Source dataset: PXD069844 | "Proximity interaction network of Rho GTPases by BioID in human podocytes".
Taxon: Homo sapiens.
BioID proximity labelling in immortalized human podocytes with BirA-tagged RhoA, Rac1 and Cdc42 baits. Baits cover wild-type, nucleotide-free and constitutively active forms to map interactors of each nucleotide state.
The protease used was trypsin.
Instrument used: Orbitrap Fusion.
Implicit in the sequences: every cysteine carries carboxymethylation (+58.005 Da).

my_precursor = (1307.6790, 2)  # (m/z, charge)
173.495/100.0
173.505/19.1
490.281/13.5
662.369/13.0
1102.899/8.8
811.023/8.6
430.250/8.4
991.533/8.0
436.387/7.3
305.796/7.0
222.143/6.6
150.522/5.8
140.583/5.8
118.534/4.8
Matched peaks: 490.281 y4, 662.369 y6 +AT, 991.533 y9 +SLE
Match: VGEDTPFLGIQNPLAASLEATPAFR - uncertain, 60%